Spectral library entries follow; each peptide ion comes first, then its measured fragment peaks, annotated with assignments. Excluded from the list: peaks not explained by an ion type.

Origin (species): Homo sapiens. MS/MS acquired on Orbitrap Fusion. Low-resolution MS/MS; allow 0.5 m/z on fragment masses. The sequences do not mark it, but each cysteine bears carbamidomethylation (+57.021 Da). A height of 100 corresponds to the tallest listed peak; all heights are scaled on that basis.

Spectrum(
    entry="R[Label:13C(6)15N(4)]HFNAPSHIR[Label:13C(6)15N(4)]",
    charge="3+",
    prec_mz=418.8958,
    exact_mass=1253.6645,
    data=[(620.32,21,"y5 isotope"),(619.35,87,"y5"),(601.33,20,"y5-H2O"),(565.24,38,"b4"),(537.26,15,"a4"),(522.18,51,"y4"),(451.19,22,"b3"),(435.25,25,"y3"),(304.15,70,"b2"),(298.18,18,"y2"),(283.22,68,"b4++"),(269.14,49,"y7+++"),(226.22,20,"b3++"),(218.15,17,"y3++"),(185.08,55,"y1"),(152.71,19,"b2++"),(120.08,100,"immonium F")]
)
Conf.: very high, 99%

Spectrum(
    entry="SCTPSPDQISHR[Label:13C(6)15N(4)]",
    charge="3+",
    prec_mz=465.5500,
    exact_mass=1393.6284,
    data=[(949.43,35,"y8"),(863.47,32,"y7 isotope"),(862.47,84,"y7"),(765.40,45,"y6"),(651.35,31,"y5 isotope"),(650.38,63,"y5"),(522.34,42,"y4"),(475.42,40,"y8++"),(431.95,99,"y7++"),(409.26,75,"y3"),(322.12,28,"y2"),(248.13,38,"b2"),(185.09,100,"y1")]
)
Conf.: very high, 99%

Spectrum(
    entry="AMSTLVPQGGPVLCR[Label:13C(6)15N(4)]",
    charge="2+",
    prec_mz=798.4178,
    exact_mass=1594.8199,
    data=[(1093.52,7,"y10 isotope"),(1092.61,13,"y10"),(994.48,36,"y9 isotope"),(993.52,100,"y9"),(896.56,5,"y8"),(768.37,6,"y7"),(504.27,4,"b5"),(497.21,7,"y9++"),(486.23,7,"b5-H2O"),(476.22,4,"a5"),(458.21,4,"y3"),(373.15,10,"b4-H2O"),(203.10,4,"b2"),(185.08,8,"y1 or b2-H2O"),(175.09,6,"a2")]
)
Conf.: very high, 99%